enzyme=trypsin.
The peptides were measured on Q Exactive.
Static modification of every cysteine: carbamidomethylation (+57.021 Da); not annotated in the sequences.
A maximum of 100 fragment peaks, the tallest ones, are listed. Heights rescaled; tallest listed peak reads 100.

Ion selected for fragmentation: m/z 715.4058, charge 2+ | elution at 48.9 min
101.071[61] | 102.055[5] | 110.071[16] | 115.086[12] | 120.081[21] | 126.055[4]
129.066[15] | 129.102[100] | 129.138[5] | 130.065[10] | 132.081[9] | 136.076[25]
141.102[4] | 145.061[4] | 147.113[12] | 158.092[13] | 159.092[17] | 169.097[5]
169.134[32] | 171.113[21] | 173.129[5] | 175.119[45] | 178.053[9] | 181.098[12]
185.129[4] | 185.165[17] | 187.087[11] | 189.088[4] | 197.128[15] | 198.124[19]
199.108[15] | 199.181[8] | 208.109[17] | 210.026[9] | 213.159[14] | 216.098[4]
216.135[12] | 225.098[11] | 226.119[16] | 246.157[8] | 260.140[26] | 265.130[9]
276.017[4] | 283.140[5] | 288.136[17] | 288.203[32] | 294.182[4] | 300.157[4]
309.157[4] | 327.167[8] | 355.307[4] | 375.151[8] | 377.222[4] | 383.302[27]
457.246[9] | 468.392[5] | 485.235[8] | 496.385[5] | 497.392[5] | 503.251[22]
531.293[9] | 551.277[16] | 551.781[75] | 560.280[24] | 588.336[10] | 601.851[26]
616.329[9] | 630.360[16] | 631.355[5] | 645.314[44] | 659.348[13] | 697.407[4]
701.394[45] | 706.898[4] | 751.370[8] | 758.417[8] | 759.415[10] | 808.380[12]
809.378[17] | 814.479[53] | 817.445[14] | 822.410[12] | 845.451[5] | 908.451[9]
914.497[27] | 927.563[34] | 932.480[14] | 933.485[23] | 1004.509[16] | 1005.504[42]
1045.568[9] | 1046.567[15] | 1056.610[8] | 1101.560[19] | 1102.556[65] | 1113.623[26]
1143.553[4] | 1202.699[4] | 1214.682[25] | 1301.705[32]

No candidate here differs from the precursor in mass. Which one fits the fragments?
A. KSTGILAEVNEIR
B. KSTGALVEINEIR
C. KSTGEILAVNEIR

Choice C (KSTGEILAVNEIR).

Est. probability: 99%
Annotated peaks: Imm-E = 102.055; y1-NH3 = 158.092; y1 = 175.119; b2-H2O = 198.124; b2-NH3 = 199.108; b2 = 216.135; y2 = 288.203; b3-NH3 = 300.157; int STGE = 375.151; b5-H2O = 485.235; b5 = 503.251; y4 = 531.293; a6 = 588.336; b6 = 616.329; y5 = 630.360; y6 = 701.394; prec-NH3 2+ = 706.898; y7 = 814.479; y8 = 927.563; y9 = 1056.610; y10 = 1113.623; y11 = 1214.682; y12 = 1301.705
Probably mixed in: TPQPPVYPMNAGR (2+, m/z 714.36): b3 = 327.167; y6 = 645.314; y7 = 808.380; y10 = 1101.560